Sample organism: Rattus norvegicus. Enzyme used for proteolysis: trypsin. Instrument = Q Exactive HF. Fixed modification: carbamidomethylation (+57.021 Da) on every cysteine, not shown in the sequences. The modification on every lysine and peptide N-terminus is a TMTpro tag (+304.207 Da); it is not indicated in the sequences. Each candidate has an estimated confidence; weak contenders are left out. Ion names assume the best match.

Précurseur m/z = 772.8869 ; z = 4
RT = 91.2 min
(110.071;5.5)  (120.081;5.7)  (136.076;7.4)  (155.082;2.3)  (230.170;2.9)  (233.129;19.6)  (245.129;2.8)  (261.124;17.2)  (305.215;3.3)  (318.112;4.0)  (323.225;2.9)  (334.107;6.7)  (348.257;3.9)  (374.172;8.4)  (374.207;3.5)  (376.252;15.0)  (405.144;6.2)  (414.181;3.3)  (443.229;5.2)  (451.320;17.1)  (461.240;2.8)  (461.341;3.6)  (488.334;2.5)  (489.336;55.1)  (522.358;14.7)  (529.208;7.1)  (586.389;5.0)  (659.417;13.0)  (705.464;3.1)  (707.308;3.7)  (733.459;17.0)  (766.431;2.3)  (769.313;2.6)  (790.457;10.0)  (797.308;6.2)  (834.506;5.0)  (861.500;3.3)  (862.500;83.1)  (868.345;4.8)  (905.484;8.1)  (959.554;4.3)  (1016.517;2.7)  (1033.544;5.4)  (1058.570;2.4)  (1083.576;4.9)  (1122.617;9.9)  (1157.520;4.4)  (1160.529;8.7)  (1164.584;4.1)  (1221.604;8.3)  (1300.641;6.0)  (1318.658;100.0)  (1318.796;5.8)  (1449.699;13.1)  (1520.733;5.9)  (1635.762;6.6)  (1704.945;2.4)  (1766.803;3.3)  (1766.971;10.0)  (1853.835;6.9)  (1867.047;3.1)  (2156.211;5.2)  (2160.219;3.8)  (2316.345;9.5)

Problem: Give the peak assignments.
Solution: y1 (451.320); y2 (522.358); y3 (659.417); y4 (790.457); y5 (905.484); y6 (1033.544); y7 (1164.584); y8 (1221.604); y9 (1318.658); y10 (1449.699); y11 (1520.733); y12 (1635.762); y13 (1766.803); y14 (1853.835); b1 (376.252); b2 (489.336); b3 (586.389); b4 (733.459); b5 (862.500); b6 (959.554); b7 (1122.617); y6-NH3 (1016.517); y9-H2O (1300.641); a1 (348.257); a2 (461.341); a4 (705.464); a5 (834.506); int. PG (155.082); int. PY-CO (233.129); int. PF (245.129); int. PY (261.124); int. MDA (318.112); int. SMD (334.107); int. PFE (374.172); int. PYI (374.207); int. SMDA (405.144); int. PGMQ (414.181); int. PYIS (461.240); int. PGMQD (529.208); int. PYISMD (707.308); imm H (110.071); imm F (120.081); imm Y (136.076); whole tag (305.215)

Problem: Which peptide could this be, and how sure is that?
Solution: AIPFEPYISMDAMPGMQDMHAK
Confidence in the match: 99%
Runners-up: none

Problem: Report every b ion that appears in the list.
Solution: b1, b2, b3, b4, b5, b6 and b7.